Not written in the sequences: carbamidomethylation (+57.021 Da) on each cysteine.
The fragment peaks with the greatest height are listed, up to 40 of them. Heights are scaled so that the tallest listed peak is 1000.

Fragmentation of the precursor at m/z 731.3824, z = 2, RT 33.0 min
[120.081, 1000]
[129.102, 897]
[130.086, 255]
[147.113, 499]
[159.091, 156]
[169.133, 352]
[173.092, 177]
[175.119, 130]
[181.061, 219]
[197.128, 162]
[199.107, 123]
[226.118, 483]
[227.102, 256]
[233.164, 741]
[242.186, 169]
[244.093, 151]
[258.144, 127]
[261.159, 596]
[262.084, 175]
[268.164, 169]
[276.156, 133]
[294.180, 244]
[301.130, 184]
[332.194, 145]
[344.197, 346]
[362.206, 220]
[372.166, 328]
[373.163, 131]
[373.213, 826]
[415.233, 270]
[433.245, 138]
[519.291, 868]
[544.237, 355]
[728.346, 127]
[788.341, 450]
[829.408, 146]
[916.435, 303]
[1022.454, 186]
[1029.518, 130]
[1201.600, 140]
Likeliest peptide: FLTALKGENDPEK [0.99]
Chemical formula: C65H104N16O22; Monoisotopic mass: 1460.7511 Da; Bonds covered: 7 of 12; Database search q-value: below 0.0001; Protein's organism: Proteus mirabilis
What each peak is:
120.081: F immonium
129.102: y1-H2O
130.086: y1-NH3
147.113: y1
173.092: int(TA)
199.107: int(PE-CO)
227.102: int(PE)
233.164: a2
242.186: int(LK)
244.093: int(EN)
258.144: y2-H2O
261.159: b2
276.156: y2
344.197: b3-H2O
362.206: b3
415.233: b4-H2O
433.245: b4
788.341: y7
916.435: y8
1029.518: y9
1201.600: y11

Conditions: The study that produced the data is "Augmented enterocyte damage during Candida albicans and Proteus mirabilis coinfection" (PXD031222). Species listed for the study: Candida albicans and Proteus mirabilis HI4320. The peptides come from proteins digested with trypsin. Instrument: Q Exactive HF.